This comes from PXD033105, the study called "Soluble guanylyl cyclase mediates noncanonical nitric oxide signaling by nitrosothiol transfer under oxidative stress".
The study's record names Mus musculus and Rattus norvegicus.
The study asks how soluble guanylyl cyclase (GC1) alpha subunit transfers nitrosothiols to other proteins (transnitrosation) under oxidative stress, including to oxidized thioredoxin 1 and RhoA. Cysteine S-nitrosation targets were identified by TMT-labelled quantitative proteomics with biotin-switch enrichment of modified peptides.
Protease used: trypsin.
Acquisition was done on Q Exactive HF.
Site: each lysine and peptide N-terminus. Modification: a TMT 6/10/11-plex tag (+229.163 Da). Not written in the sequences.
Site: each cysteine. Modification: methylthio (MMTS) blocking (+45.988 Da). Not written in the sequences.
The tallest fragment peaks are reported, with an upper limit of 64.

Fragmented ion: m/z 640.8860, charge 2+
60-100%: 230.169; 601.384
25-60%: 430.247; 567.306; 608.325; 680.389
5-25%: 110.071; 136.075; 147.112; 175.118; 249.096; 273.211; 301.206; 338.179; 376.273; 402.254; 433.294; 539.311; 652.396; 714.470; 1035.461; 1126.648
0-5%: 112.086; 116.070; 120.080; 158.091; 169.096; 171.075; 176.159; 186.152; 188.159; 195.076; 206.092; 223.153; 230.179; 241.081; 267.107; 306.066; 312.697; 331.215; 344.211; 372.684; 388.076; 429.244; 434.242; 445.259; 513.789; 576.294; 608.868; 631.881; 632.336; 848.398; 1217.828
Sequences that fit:
- AEHIPAGK - 0.99
Formula: C52[13C]8H99N13[15N]2O15; Calculated mass: 1279.7654 Da; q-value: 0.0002; Order not fixed by the main ion series: P5-A6
Explained peaks:
601.38	y4
230.17	tag ion
567.31	b3
430.25	b2
680.39	b4
539.31	a3
301.21	b1
402.25	a2
110.07	Imm-H
273.21	a1
714.47	y5
652.40	a4
433.29	y2
376.27	y1
249.10	int(EH-18)
631.88	precursor-18^2
267.11	int(EH)
169.10	int(PA)